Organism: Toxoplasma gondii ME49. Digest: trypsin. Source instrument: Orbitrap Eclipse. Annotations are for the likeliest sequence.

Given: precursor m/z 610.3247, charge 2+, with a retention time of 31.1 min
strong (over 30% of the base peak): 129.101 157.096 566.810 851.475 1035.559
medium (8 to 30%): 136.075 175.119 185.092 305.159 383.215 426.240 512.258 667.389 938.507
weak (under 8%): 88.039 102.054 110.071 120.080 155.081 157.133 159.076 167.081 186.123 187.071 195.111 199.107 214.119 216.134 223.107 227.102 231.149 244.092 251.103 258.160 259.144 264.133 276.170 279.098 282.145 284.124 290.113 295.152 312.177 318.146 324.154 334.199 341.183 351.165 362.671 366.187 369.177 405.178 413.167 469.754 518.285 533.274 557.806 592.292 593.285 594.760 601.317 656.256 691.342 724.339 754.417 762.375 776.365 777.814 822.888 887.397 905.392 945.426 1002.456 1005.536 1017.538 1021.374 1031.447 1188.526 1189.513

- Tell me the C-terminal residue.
  Arginine, i.e. R.

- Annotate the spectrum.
  y10 at 1035.559, y8 at 851.475, y11^2+ at 566.810, a2 at 157.096, b2 at 185.092, y9 at 938.507, y8^2+ at 426.240, y1 at 175.119, y6 at 667.389, b4 at 369.177, y10^2+ at 518.285, b3 at 282.145, int. GP at 155.081, y7 at 754.417, b3-18 at 264.133, precursor-18^2+ at 601.317, b4-18 at 351.165, y9^2+ at 469.754, y6^2+ at 334.199, a4 at 341.183, b2-18 at 167.081, y11-18^2+ at 557.806, int. PP at 195.111

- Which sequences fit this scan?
    SPPSPSPLQGPR [near certain]
Likely interfering peptide: KFPGYSKPEGEGEGSYDPEAHR, charge 4, m/z 610.03; its peaks: b2 at 276.170, y2 at 312.177, y3 at 383.215, y4 at 512.258, y6 at 724.339, y7 at 887.397